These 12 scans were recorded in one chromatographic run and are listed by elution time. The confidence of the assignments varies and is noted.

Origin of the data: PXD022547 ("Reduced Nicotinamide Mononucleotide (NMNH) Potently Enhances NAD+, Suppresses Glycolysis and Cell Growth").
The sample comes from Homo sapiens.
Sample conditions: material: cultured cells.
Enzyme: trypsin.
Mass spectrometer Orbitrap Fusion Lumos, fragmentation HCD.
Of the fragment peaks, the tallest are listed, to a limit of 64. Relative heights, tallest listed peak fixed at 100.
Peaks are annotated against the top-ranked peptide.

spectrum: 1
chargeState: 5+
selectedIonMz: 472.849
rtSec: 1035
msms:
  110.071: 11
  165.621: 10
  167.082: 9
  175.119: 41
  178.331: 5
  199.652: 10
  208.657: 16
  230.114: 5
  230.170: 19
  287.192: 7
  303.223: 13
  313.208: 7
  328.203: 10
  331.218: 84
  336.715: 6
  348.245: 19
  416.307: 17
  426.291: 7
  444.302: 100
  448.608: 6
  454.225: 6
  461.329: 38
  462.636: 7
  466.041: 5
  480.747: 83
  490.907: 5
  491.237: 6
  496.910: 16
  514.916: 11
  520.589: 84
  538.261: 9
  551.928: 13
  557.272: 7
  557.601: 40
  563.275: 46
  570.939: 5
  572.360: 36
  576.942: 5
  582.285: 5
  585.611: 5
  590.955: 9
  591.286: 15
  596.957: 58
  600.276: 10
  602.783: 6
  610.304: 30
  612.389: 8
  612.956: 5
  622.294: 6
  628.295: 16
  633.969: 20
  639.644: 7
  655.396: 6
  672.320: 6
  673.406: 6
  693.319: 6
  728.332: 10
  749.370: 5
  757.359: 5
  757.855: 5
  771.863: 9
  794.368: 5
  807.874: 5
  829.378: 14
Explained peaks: 175.12 y1 | 610.30 y5 | 480.75 y8++ | 538.26 y9++ | 602.78 y10++ | 454.23 y11+++ | 496.91 y12+++ | 520.59 y13+++ | 563.28 y14+++ | 596.96 y15+++ | 639.64 y16+++ | 331.22 b1 | 444.30 b2 | 572.36 b3 | 673.41 b4 | 672.32 y11-NH3++ | 771.86 y13-NH3++ | 426.29 b2-H2O | 655.40 b4-H2O | 303.22 a1 | 416.31 a2 | 230.11 QT internal | 110.07 Imm-H | 230.17 intact tag
Ranking:
  (tmt)-TIQTQAQREDGHRPNSHR (secure)
Modifications: a TMT 6/10/11-plex tag on the N-terminus
Elemental formula: C93[13C]4H159N36[15N]O32
Calculated mass: 2359.2056 Da
Bonds covered: 12 of 17
Protein's organism: Homo sapiens
Neutral mass: 2359.209 Da
Residues the ladder does not order: G11-R13, P14-H17

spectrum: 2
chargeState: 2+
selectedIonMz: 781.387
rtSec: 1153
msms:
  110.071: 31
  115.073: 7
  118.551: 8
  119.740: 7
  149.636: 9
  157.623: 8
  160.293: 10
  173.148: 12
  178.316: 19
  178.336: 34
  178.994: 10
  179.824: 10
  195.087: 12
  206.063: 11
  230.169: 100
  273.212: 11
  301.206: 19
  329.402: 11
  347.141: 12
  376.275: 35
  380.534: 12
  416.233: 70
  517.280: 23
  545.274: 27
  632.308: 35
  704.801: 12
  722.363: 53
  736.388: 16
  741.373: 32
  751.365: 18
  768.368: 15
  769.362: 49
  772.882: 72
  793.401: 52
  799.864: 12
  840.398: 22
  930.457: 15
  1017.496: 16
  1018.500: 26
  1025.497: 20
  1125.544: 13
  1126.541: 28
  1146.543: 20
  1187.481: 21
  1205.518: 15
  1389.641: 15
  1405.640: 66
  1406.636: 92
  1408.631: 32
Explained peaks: 376.28 y1 | 722.36 y4 | 793.40 y5 | 930.46 y6 | 1017.50 y7 | 1146.54 y8 | 301.21 b1 | 416.23 b2 | 545.27 b3 | 632.31 b4 | 769.36 b5 | 840.40 b6 | 751.37 b5-H2O | 273.21 a1 | 517.28 a3 | 741.37 a5 | 772.88 precursor-NH3++ | 110.07 Imm-H | 230.17 intact tag
Ranking:
  (tmt)-ADESHAGC(cam)EK(tmt) (secure)
Modifications: a TMT 6/10/11-plex tag on the N-terminus, carbamidomethylation on C8 and a TMT 6/10/11-plex tag on K10
Elemental formula: C58[13C]8H106N16[15N]2O23S
Calculated mass: 1560.7608 Da
Bonds covered: 7 of 9
Protein's organism: Bos taurus
Neutral mass: 1560.759 Da
Residues the ladder does not order: G7-E9

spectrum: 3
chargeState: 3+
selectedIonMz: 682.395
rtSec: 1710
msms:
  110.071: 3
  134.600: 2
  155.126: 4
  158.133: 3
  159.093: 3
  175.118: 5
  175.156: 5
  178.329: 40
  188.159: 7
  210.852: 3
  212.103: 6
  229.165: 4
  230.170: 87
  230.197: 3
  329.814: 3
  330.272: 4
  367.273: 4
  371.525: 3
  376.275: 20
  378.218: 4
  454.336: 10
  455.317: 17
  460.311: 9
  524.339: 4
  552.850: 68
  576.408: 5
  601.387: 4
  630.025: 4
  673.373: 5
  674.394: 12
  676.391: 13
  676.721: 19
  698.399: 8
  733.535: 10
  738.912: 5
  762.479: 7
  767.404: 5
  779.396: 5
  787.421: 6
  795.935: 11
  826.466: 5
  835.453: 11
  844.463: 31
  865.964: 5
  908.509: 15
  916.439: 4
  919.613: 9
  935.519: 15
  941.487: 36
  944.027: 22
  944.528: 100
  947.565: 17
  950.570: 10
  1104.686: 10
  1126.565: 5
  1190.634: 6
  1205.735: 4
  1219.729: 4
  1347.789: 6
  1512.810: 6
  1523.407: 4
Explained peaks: 376.28 y1 | 733.54 y2 | 367.27 y2++ | 919.61 y3 | 460.31 y3++ | 524.34 y4++ | 1104.69 y5 | 552.85 y5++ | 1219.73 y6 | 1347.79 y8 | 674.39 y8++ | 738.91 y9++ | 795.94 y10++ | 844.46 y11++ | 455.32 b2 | 698.40 b4 | 378.22 b5++ | 826.47 b6 | 941.49 b7 | 1126.57 b9 | 835.45 b11++ | 787.42 y10-NH3++ | 330.27 a1 | 676.39 precursor-H2O+++ | 676.72 precursor-NH3+++ | 212.10 PN internal | 159.09 Imm-W | 230.17 intact tag
Ranking:
  K(tmt)PNEGADGQWK(tmt)K(tmt) (secure)
Modifications: a TMT 6/10/11-plex tag on K1, a TMT 6/10/11-plex tag on K11 and a TMT 6/10/11-plex tag on K12
Elemental formula: C83[13C]12H152N21[15N]3O25
Calculated mass: 2044.1674 Da
Bonds covered: 11 of 11
Protein's organism: Homo sapiens
Neutral mass: 2044.163 Da
Residues the ladder does not order: none

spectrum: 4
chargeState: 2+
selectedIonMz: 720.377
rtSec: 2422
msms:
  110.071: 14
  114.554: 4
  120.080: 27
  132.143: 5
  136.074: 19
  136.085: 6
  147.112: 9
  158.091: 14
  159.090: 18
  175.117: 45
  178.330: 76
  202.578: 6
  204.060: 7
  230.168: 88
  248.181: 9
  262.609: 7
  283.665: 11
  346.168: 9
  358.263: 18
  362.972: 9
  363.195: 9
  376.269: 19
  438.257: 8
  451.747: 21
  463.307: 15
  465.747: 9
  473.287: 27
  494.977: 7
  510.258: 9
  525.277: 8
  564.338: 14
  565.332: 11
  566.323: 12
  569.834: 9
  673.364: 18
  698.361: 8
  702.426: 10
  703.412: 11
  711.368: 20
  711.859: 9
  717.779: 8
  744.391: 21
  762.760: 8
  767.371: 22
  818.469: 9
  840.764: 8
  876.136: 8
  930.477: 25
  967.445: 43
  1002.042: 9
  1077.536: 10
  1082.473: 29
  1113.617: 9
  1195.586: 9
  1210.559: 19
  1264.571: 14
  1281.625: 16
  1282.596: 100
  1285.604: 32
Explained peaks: 175.12 y1 | 363.20 y3 | 510.26 y4 | 767.37 y6 | 967.45 y8 | 1082.47 y9 | 358.26 b1 | 473.29 b2 | 673.36 b4 | 744.39 b5 | 930.48 b6 | 465.75 b6++ | 1077.54 b7 | 158.09 y1-NH3 | 346.17 y3-NH3 | 711.37 precursor-H2O++ | 711.86 precursor-NH3++ | 120.08 Imm-F | 159.09 Imm-W | 230.17 intact tag
Ranking:
  (tmt)-KDAEAWFTSR (uncertain)
  K(tmt)DAEAWFTSR (outside chance)
Neutral mass: 1438.739 Da

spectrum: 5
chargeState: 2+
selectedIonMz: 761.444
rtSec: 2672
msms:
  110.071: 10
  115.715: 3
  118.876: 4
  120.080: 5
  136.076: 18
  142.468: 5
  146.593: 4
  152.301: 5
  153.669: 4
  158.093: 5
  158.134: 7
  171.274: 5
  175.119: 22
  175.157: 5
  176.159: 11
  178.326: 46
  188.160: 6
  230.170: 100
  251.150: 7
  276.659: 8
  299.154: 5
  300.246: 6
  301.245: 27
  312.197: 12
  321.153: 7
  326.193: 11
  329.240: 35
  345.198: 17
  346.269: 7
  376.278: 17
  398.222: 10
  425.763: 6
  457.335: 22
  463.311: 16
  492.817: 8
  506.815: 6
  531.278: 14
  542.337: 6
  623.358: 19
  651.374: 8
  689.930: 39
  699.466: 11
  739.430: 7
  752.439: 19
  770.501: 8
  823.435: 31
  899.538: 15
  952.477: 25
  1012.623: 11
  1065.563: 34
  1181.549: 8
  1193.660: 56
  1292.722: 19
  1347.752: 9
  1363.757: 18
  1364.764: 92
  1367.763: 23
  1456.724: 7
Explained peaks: 175.12 y1 | 623.36 y5 | 823.44 y7 | 952.48 y8 | 1065.56 y9 | 457.34 b2 | 699.47 b4 | 770.50 b5 | 899.54 b6 | 1012.62 b7 | 506.82 b7++ | 542.34 b8++ | 1347.75 b10 | 158.09 y1-NH3 | 321.15 y2-NH3 | 752.44 precursor-H2O++ | 136.08 Imm-Y | 230.17 intact tag
Ranking:
  VK(tmt)LEAEIATYR (secure)
Modifications: a TMT 6/10/11-plex tag on K2
Elemental formula: C66[13C]4H117N16[15N]O20
Calculated mass: 1520.8765 Da
Bonds covered: 8 of 10
Protein's organism: Homo sapiens
Neutral mass: 1520.873 Da
Residues the ladder does not order: V1-K2, T9-Y10

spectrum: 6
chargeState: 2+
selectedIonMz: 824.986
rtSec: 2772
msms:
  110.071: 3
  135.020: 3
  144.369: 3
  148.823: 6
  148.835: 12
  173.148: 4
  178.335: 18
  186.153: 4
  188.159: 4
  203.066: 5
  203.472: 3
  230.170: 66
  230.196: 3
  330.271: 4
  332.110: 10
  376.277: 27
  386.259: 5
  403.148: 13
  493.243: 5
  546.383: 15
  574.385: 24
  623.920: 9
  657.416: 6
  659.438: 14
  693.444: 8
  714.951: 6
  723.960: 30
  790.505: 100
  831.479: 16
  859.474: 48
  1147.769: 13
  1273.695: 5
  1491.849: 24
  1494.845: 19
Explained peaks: 376.28 y1 | 546.38 y3 | 790.51 y5 | 1147.77 y6 | 574.39 y6++ | 623.92 y7++ | 659.44 y8++ | 723.96 y9++ | 203.07 b2 | 332.11 b3 | 403.15 b4 | 859.47 b6 | 1273.70 b10 | 714.95 y9-H2O++ | 831.48 a6 | 657.42 EAVK(tmt) internal | 230.17 intact tag
Ranking:
  SDEAVK(tmt)PFGLK(tmt) (secure)
Modifications: a TMT 6/10/11-plex tag on K6 and a TMT 6/10/11-plex tag on K11
Elemental formula: C70[13C]8H127N15[15N]2O21
Calculated mass: 1647.9602 Da
Bonds covered: 7 of 10
Protein's organism: Homo sapiens
Neutral mass: 1647.957 Da
Residues the ladder does not order: S1-D2, P7-F8, G9-L10

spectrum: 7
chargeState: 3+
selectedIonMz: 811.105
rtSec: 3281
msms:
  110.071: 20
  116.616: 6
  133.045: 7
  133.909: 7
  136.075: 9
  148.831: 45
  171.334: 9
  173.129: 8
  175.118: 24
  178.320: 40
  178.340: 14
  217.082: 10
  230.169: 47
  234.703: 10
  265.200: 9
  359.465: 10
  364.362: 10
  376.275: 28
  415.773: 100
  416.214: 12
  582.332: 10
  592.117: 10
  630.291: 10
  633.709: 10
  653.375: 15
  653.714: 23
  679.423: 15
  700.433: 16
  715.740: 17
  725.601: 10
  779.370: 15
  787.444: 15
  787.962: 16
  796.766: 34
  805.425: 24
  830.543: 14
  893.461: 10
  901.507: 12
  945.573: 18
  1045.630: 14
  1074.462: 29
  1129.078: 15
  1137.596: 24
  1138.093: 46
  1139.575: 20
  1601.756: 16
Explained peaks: 175.12 y1 | 830.54 y5 | 415.77 y5++ | 945.57 y6 | 679.42 y10++ | 787.44 y12++ | 901.51 y14++ | 630.29 b6 | 1074.46 b10 | 1601.76 b15 | 893.46 b17++ | 1129.08 b19++ | 700.43 y4-NH3 | 805.43 precursor-NH3+++ | 230.17 intact tag
Ranking:
  TGEADREVSEISIVDIANK(tmt)R (favoured)
Neutral mass: 2430.293 Da

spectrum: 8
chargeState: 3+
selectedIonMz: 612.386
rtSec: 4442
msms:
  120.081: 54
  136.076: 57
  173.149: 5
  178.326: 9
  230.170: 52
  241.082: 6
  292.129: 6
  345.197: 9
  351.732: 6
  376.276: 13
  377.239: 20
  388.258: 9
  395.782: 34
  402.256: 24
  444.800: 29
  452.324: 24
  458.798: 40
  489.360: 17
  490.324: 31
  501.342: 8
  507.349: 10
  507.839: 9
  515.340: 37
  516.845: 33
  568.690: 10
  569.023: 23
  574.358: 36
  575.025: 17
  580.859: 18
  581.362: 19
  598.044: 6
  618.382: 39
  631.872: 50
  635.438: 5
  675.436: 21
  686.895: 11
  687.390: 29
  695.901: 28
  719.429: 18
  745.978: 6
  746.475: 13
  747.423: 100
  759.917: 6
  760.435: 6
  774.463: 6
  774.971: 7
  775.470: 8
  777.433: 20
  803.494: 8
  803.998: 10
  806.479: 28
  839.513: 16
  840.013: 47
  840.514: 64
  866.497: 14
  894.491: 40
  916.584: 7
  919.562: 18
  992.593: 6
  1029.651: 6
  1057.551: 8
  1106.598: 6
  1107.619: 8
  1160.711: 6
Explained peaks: 376.28 y1 | 489.36 y2 | 675.44 y3 | 806.48 y4 | 919.56 y5 | 916.58 b3 | 458.80 b3++ | 515.34 b4++ | 1160.71 b5 | 580.86 b5++ | 230.17 intact tag | 581.36 b5++ isotope
Ranking:
  (tmt)-K(lac)EK(tmt)LMWIK(tmt) (favoured)
Neutral mass: 1834.136 Da

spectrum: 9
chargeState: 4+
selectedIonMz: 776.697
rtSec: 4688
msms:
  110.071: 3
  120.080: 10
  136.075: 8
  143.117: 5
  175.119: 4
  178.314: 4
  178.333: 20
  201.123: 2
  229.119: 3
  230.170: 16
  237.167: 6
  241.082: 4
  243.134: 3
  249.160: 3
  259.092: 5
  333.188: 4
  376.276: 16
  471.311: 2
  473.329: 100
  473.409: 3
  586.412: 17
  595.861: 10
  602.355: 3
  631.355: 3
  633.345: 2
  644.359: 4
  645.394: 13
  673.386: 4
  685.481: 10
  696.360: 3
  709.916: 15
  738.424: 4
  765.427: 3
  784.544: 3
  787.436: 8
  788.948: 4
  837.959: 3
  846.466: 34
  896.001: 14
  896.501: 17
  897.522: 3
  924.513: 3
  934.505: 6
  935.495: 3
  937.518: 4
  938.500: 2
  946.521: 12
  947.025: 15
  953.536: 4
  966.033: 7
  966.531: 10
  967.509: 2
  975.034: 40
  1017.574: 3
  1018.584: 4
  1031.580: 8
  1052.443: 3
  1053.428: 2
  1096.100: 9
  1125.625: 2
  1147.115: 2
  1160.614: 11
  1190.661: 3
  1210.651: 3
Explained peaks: 376.28 y1 | 473.33 y2 | 237.17 y2++ | 586.41 y3 | 685.48 y4 | 784.54 y5 | 633.35 b5 | 595.86 b8++ | 645.39 b9++ | 709.92 b10++ | 738.42 b11++ | 788.95 b12++ | 846.47 b13++ | 896.00 b14++ | 946.52 b15++ | 975.03 b16++ | 1031.58 b17++ | 1096.10 b18++ | 1160.61 b19++ | 837.96 b13-NH3++ | 937.52 b15-H2O++ | 966.03 b16-H2O++ | 966.53 b16-NH3++ | 201.12 LS internal | 229.12 VE internal | 241.08 EE-H2O internal | 243.13 IE internal | 259.09 EE internal | 230.17 intact tag | 896.50 b14++ isotope | 947.03 b15++ isotope
Ranking:
  (tmt)-SGSATLSK(tmt)VEGTDVTGIEEVVIPK(tmt) (secure)
Modifications: a TMT 6/10/11-plex tag on the N-terminus, a TMT 6/10/11-plex tag on K8 and a TMT 6/10/11-plex tag on K24
Elemental formula: C128[13C]12H238N29[15N]3O45
Calculated mass: 3102.7632 Da
Bonds covered: 17 of 23
Protein's organism: Homo sapiens
Neutral mass: 3102.759 Da
Residues the ladder does not order: S1-T5, L6-K8

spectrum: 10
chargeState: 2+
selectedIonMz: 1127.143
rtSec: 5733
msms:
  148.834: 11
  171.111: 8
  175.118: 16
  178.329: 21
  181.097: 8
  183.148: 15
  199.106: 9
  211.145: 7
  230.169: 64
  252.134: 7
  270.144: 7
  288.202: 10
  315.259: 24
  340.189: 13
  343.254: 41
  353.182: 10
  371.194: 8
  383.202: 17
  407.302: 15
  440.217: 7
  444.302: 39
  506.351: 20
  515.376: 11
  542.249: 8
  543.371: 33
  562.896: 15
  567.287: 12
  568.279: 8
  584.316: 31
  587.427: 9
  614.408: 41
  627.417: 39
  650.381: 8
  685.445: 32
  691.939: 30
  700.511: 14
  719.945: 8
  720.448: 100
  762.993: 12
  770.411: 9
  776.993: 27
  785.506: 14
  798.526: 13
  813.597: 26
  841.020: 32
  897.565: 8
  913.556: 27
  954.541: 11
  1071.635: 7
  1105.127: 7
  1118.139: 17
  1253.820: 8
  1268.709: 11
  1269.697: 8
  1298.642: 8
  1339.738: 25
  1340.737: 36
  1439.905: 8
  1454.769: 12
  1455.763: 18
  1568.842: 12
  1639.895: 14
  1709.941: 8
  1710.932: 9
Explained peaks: 175.12 y1 | 584.32 y5 | 770.41 y7 | 954.54 y9 | 1268.71 y12 | 1339.74 y13 | 1454.77 y14 | 1709.94 y17 | 343.25 b1 | 444.30 b2 | 543.37 b3 | 614.41 b4 | 685.45 b5 | 798.53 b6 | 913.56 b7 | 1071.64 b9 | 383.20 y3-NH3 | 567.29 y5-NH3 | 315.26 a1 | 515.38 a3 | 1118.14 precursor-NH3++ | 371.19 AALD internal | 230.17 intact tag | 1340.74 y13 isotope | 1455.76 y14 isotope | 1710.93 y17 isotope
Ranking:
  (tmt)-ITVAALDASNLLASVPSPQR selected as M+1 (secure)
Modifications: a TMT 6/10/11-plex tag on the N-terminus
Elemental formula: C96[13C]4H171N26[15N]O31
Calculated mass: 2251.2739 Da
Bonds covered: 13 of 19
Protein's organism: Homo sapiens
Neutral mass: 2252.271 Da (M+1 peak)
Residues the ladder does not order: N10-L11, L12-A13, S14-V15, P16-Q19

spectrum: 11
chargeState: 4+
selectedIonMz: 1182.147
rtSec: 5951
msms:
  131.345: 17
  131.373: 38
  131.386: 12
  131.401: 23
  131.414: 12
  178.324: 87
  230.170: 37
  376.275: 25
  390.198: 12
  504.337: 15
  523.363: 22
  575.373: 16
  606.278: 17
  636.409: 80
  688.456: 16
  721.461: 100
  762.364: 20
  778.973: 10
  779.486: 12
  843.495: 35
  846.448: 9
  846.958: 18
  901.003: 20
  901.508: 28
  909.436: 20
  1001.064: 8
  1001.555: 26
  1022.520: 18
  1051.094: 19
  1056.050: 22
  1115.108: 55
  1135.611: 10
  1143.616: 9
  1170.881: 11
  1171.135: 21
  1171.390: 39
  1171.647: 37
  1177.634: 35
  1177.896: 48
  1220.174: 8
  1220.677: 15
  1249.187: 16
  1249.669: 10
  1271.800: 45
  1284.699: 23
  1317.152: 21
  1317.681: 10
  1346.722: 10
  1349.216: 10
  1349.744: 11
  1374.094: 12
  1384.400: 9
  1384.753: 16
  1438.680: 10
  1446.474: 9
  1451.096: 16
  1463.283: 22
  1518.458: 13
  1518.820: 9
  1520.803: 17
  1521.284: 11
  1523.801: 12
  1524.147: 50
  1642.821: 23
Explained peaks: 376.28 y1 | 504.34 y2 | 575.37 y3 | 688.46 y4 | 523.36 y5++ | 1271.80 y7 | 636.41 y7++ | 721.46 y9++ | 778.97 y10++ | 843.50 y11++ | 901.00 y12++ | 1143.62 y16++ | 390.20 b1 | 606.28 b3 | 762.36 b5 | 909.44 b6 | 1022.52 b7 | 1135.61 b8 | 846.45 b13++ | 1001.06 b16++ | 1115.11 b18++ | 1220.17 b20++ | 1284.70 b21++ | 1177.63 precursor-NH3++++ | 230.17 intact tag | 901.51 y12++ isotope | 1220.68 b20++ isotope
Ranking:
  (tmt)-C(cam)SEGVFLLTTTPRPVIVEPLEQLDDEDGLPEK(tmt)LAQK(tmt) selected as M+1 (uncertain)
  (tmt)-C(cam)SEGVFLLTTTPRPVIVEPLEQ(deam)LDDEDGLPEK(tmt)LAQK(tmt) (uncertain)
Protein's organism: Homo sapiens
Neutral mass: 4724.559 Da (M+1 peak)

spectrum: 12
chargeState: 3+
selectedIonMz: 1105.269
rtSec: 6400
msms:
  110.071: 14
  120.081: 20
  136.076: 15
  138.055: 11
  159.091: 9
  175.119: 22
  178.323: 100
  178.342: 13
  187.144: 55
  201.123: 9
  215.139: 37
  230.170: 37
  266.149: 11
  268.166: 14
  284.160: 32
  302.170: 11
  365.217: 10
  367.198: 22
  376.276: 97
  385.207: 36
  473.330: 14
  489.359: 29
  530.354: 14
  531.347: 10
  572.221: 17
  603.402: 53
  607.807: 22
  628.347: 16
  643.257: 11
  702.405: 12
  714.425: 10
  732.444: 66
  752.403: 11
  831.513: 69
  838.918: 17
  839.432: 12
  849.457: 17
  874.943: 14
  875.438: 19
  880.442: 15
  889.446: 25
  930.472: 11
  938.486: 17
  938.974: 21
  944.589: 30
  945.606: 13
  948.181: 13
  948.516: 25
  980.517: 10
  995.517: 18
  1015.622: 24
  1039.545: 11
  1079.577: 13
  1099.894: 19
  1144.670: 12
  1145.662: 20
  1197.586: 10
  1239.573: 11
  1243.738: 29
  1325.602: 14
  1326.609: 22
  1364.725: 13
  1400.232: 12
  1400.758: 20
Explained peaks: 376.28 y1 | 489.36 y2 | 603.40 y3 | 732.44 y4 | 831.51 y5 | 944.59 y6 | 1144.67 y8 | 1243.74 y9 | 215.14 b2 | 302.17 b3 | 284.16 b3-H2O | 385.21 b4-H2O | 187.14 a2 | 201.12 LS internal | 110.07 Imm-H | 230.17 intact tag
Ranking:
  TLSTIATSTDAASVVHSTDLVVEAIVENLK(tmt) (probable)
Modifications: a TMT 6/10/11-plex tag on K30
Elemental formula: C141[13C]4H246N35[15N]O51
Calculated mass: 3312.7867 Da
Bonds covered: 10 of 29
Protein's organism: Homo sapiens
Neutral mass: 3312.785 Da
Residues the ladder does not order: T1-L2, T4-V21, E23-A24